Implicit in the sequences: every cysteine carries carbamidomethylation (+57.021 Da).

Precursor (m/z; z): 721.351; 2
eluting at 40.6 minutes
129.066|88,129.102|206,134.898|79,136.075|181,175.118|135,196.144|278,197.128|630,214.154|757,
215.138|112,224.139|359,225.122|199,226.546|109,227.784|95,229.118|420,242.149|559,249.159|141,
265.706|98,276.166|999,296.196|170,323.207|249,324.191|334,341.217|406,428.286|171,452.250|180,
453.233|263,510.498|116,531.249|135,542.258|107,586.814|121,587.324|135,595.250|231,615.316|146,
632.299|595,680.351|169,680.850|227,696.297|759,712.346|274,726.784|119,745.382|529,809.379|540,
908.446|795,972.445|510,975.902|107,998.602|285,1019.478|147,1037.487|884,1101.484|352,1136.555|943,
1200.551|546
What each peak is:
175.118: y1+ +R
276.166: y2+ +T
595.250: y5+ +GM[Oxidation]D
696.297: y6+ +T
809.379: y7+ +I
972.445: y8+ +Y
1101.484: y9+ +E
1200.551: y10+ +V
242.149: b2+ +QL
341.217: b3+ +V
531.249: y5-CH4SO+
632.299: y6-CH4SO+
745.382: y7-CH4SO+
908.446: y8-CH4SO+
1037.487: y9-CH4SO+
1136.555: y10-CH4SO+
224.139: b2-H2O+
225.122: b2-NH3+
323.207: b3-H2O+
324.191: b3-NH3+
452.250: b4-H2O+
453.233: b4-NH3+
615.316: b5-H2O+
214.154: a2+
712.346: precursor-H2O++
197.128: int(IT-H2O)
215.138: int(IT)
229.118: int(VE)
136.075: Imm-Y
Assignment: QLVEYITGM[Oxidation]DTR - 0.99
Molecular formula: C61H100N16O22S
Calculated mass: 1440.6919 Da
Intensity explained: 81%
Protein: Cell division protein FtsA (ftsA, A5FIX0)
Residues whose order the peaks leave open: Q1-L2, G8-D10

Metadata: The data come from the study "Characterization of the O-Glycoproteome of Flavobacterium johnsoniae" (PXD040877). Sampled organism(s): Flavobacterium johnsoniae UW101. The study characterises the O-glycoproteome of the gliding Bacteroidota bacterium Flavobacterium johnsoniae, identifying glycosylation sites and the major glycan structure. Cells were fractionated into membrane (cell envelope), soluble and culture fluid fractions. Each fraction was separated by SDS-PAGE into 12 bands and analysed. Sample details: strain: UW101; extract: SDS-PAGE gel bands, trypsin digest. The proteins underwent trypsin digestion. Measured on Orbitrap Fusion Lumos.